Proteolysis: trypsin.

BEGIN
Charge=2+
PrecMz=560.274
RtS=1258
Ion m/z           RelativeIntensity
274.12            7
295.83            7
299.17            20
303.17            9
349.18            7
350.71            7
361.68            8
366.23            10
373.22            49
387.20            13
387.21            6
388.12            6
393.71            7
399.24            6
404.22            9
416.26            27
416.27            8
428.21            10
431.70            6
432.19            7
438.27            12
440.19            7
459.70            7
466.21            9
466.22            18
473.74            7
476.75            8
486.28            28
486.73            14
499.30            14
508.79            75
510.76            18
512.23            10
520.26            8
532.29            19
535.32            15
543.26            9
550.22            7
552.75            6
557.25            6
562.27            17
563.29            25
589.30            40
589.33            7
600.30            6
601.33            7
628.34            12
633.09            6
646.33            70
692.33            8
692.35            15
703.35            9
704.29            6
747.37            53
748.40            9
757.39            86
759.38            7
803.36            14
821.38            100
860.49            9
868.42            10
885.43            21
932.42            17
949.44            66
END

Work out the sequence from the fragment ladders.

From precursor m/z 560.274 and charge 2+, the neutral mass comes to 1118.533 Da.

Take water plus a proton (19.018) as the start and read the y series from the C-terminus:
y2 303.17: +284.15 = a gap that may be Q + R (this step gives no order)
y3 416.26: +113.09 = L/I
y4 563.29: +147.03 = M(+15.99)
y5 692.35: +129.06 = E
y6 821.38: +129.03 = E
y7 949.44: +128.06 = Q
Remainder from the last y ion to MH+: 170.10 = L/I with the terminal +57.02

Series: b; read from: N-terminus; start: a proton (1.007):
b ion 299.17: +298.16 = a stretch of undetermined residues
b ion 428.21: +129.04 = E
b ion 557.25: +129.04 = E
b ion 704.29: +147.04 = M(+15.99)
Whole peptide (MH+, less water) minus the last b ion: 397.24 = a stretch of undetermined residues

Putting the steps together: [Carbamidomethyl]-LQEEM[Oxidation]L[gap 284.15]. This is not a full sequence. L = Leu or Ile.

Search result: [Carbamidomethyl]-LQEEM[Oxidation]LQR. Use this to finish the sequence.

284.15 = QR (calculated 284.160)
Its calculated mass is 1118.539 Da, and the precursor gives 1118.533.

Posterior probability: 0.90
Fragment annotation: 303.17 y2 +QR, 416.26 y3 +L, 563.29 y4 +M[Oxidation], 692.35 y5 +E, 821.38 y6 +E, 949.44 y7 +Q, 299.17 b2 +[Carbamidomethyl]-LQ, 428.21 b3 +E, 557.25 b4 +E, 704.29 b5 +M[Oxidation], 399.24 y3-NH3, 499.30 y4-CH4SO, 628.34 y5-CH4SO, 803.36 y6-H2O, 885.43 y7-CH4SO, 932.42 y7-NH3, 466.22 y7-H2O 2+